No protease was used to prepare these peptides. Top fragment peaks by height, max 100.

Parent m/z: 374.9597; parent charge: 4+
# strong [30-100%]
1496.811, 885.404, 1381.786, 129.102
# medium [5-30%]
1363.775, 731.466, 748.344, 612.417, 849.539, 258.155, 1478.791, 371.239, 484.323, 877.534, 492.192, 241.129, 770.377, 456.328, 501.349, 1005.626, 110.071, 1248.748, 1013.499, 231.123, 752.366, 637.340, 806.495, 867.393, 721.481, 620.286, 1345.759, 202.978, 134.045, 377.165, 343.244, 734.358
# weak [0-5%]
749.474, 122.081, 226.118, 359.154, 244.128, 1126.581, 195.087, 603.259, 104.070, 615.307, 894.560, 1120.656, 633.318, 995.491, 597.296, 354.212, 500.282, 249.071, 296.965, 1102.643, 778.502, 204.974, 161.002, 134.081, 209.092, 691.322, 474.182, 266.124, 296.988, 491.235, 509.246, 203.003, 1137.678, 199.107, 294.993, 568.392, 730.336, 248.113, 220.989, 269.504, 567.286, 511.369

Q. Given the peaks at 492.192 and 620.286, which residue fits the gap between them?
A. It works out to 128.094, which fits lysine (K) (residue mass 128.095).

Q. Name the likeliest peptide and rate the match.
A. TRILKHGAKDKDD - very high

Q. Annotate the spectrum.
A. 134.045 = y1; 249.071 = y2; 377.165 = y3; 492.192 = y4; 620.286 = y5; 691.322 = y6; 748.344 = y7; 885.404 = y8; 1013.499 = y9; 1126.581 = y10; 258.155 = b2; 371.239 = b3; 484.323 = b4; 612.417 = b5; 749.474 = b6; 806.495 = b7; 269.504 = b7^3+; 877.534 = b8; 1005.626 = b9; 1120.656 = b10; 1248.748 = b11; 1363.775 = b12; 359.154 = y3-H2O; 474.182 = y4-H2O; 603.259 = y5-NH3; 730.336 = y7-H2O; 867.393 = y8-H2O; 995.491 = y9-H2O; 241.129 = b2-NH3; 354.212 = b3-NH3; 731.466 = b6-H2O; 1102.643 = b10-H2O; 1345.759 = b12-H2O; 343.244 = a3; 456.328 = a4; 721.481 = a6; 778.502 = a7; 849.539 = a8; 1496.811 = prec; 195.087 = internal-HG; 244.128 = internal-KD; 266.124 = internal-HGA; 511.369 = internal-RILK; 110.071 = H immonium

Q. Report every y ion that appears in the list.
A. y1, y2, y3, y4, y5, y6, y7, y8, y9 and y10.

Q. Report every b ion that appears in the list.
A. b2, b3, b4, b5, b6, b7, b8, b9, b10, b11 and b12.